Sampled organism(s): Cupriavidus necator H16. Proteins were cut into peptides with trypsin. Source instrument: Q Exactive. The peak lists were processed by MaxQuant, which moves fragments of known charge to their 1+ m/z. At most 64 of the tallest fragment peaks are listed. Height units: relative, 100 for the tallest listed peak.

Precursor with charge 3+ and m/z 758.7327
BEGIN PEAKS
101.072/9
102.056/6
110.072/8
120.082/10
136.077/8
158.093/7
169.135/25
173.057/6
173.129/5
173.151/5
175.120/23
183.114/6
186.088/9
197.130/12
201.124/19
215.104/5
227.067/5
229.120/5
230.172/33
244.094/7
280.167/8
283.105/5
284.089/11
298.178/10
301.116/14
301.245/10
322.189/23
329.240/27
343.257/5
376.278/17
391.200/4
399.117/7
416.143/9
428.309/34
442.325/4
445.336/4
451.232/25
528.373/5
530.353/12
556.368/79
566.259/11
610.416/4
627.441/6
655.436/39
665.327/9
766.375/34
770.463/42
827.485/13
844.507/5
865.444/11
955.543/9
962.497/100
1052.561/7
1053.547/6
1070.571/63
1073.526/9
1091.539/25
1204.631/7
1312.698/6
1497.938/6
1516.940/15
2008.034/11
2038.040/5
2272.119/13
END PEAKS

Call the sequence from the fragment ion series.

The precursor at m/z 758.7327 with charge 3+ has a neutral mass of 2273.176 Da.

y ladder from the C-terminus, baseline water + proton = 19.018:
y1 175.120: +156.102 = R
y2 322.189: +147.069 = F
y3 451.232: +129.043 = E
y4 566.259: +115.027 = D
y5 665.327: +99.068 = V
y6 766.375: +101.048 = T
y7 865.444: +99.069 = V
y8 962.497: +97.053 = P
y9 1091.539: +129.042 = E
y10 1204.631: +113.092 = L/I
The gap from the last y ion to the whole peptide (MH+) is 1069.55, which corresponds to an unread stretch

b series, reading in from the N-terminus, initial value a proton (1.007):
b1 329.240: +328.233 = V with the terminal +229.16
b2 428.309: +99.069 = V
b3 556.368: +128.059 = Q
b4 655.436: +99.068 = V
b5 770.463: +115.027 = D
b6 827.485: +57.022 = G
b7 955.543: +128.058 = Q
b8 1070.571: +115.028 = D
b10 1312.698: +242.127 = a gap (could be E + L/I, in either order)

For the matched peptide, [TMT6plex]-VVQVDGQDIEPVTVDEFR, the calculated mass is 2273.174 Da. The steps do not tell L from I, so the letters chosen there are not shown by the ladders.

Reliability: 0.99
Peaks accounted for:
| m/z | ion |
|---|---|
| 101.072 | immonium Q |
| 102.056 | immonium E |
| 120.082 | immonium F |
| 158.093 | y1-NH3 |
| 169.135 | internal-PV-CO |
| 173.057 | internal-DG |
| 173.129 | internal-VT-CO |
| 175.120 | y1 |
| 183.114 | internal-VT-H2O |
| 186.088 | internal-GQ |
| 197.130 | internal-PV |
| 201.124 | internal-VT |
| 215.104 | internal-VD |
| 229.120 | internal-DI |
| 230.172 | tag ion |
| 244.094 | internal-QD |
| 280.167 | internal-PVT-H2O |
| 298.178 | internal-PVT |
| 301.116 | internal-DGQ |
| 301.245 | a1 |
| 322.189 | y2 |
| 329.240 | b1 |
| 416.143 | internal-DGQD |
| 428.309 | b2 |
| 451.232 | y3 |
| 528.373 | a3 |
| 556.368 | b3 |
| 566.259 | y4 |
| 627.441 | a4 |
| 655.436 | b4 |
| 665.327 | y5 |
| 766.375 | y6 |
| 770.463 | b5 |
| 827.485 | b6 |
| 865.444 | y7 |
| 955.543 | b7 |
| 962.497 | y8 |
| 1052.561 | b8-H2O |
| 1053.547 | b8-NH3 |
| 1070.571 | b8 |
| 1073.526 | y9-H2O |
| 1091.539 | y9 |
| 1204.631 | y10 |
| 1312.698 | b10 |